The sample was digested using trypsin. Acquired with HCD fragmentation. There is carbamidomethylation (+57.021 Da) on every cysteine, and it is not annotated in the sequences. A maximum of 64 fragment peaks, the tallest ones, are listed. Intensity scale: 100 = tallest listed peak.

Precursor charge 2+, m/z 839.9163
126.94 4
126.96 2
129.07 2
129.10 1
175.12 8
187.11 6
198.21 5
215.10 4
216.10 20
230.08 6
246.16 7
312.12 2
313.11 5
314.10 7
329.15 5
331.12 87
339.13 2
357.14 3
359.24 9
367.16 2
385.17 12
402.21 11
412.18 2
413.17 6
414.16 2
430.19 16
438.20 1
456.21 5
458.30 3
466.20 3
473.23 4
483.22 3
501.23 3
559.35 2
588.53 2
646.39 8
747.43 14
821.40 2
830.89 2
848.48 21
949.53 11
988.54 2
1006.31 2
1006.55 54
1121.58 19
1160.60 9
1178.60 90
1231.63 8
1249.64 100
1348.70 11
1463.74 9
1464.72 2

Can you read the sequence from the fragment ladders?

Precursor record: m/z 839.9163 | charge 2+ | neutral mass 1677.818 Da.

The y series is read from the C-terminus and starts from water plus a proton (19.018):
y1 175.12: +156.10 = R
y2 246.16: +71.04 = A
y3 359.24: +113.08 = L/I
y4 458.30: +99.06 = V
y5 559.35: +101.05 = T
y6 646.39: +87.04 = S
y7 747.43: +101.04 = T
y8 848.48: +101.05 = T
y9 949.53: +101.05 = T
y10 1006.55: +57.02 = G
y11 1121.58: +115.03 = D
y12 1178.60: +57.02 = G
y13 1249.64: +71.04 = A
y14 1348.70: +99.06 = V
y15 1463.74: +115.04 = D
Final y -> MH+: 215.09 = possibly N + T, or Q + S

b series, read from the N-terminus, starting from a proton (1.007):
b2 216.10: +215.09 = possibly N + T, or Q + S
b3 331.12: +115.02 = D
b4 430.19: +99.07 = V
b5 501.23: +71.04 = A

Putting the steps together: (215.09 Da)DVAGDGTTTSTVLAR. This is not a full sequence. L = Leu or Ile.

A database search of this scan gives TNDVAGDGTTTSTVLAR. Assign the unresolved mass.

The gap of 215.09 is TN, calculated 215.091.
The peptide's calculated mass is 1677.817 Da.

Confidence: 99%
Assignments: y1 (175.12), y2 (246.16), y3 (359.24), y4 (458.30), y5 (559.35), y6 (646.39), y7 (747.43), y8 (848.48), y9 (949.53), y10 (1006.55), y11 (1121.58), y12 (1178.60), y13 (1249.64), y14 (1348.70), y15 (1463.74), b2 (216.10), b3 (331.12), b4 (430.19), b5 (501.23), y10-H2O (988.54), y13-H2O (1231.63), b3-H2O (313.11), b3-NH3 (314.10), b4-H2O (412.18), b4-NH3 (413.17), b5-H2O (483.22), a5 (473.23), AG internal (129.07), DV-CO internal (187.11), DV internal (215.10), ND internal (230.08), NDV internal (329.15)